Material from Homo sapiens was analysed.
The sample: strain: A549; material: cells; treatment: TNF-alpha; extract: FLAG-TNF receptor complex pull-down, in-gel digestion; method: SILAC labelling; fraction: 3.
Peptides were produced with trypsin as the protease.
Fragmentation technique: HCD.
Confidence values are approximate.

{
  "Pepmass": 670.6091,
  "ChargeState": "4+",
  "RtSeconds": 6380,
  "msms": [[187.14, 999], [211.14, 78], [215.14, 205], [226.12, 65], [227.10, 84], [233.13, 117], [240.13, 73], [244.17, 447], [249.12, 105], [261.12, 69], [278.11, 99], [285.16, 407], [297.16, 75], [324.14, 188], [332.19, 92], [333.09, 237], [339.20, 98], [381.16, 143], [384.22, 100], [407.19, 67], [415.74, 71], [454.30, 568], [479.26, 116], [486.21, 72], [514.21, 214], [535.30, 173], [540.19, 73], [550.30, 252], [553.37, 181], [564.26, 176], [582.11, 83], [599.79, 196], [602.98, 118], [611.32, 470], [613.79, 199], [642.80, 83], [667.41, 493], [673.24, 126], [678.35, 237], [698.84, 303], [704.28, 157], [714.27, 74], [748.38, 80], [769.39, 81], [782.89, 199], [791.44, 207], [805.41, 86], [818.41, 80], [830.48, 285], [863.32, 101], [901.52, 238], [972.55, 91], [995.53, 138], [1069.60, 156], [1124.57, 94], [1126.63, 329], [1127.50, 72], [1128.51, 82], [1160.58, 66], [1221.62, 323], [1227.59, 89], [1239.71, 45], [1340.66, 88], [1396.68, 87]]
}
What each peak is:
244.17	y2 +PK
454.30	y4 +PL
553.37	y5 +V
667.41	y6 +N
830.48	y7 +Y
415.74	y7 2+
901.52	y8 +A
972.55	y9 +A
1069.60	y10 +P
535.30	y10 2+
1126.63	y11 +G
1239.71	y12 +L
215.14	b2 +TI
805.41	b7
187.14	a2
226.12	GPA internal
240.13	PAA internal
297.16	GPAA internal
339.20	LGPA internal
Possible sequences:
1) TIPYSDKLFEM[+15.9949]VLGPAAYNVPLPK	99%
PTMs: oxidation on M11 | Theoretical neutral mass: 2678.4030 Da | Neutral mass: 2678.407 Da | Residues the ladder does not order: T1-I2, P3-K7, L8-V12, P21-L22, P23-K24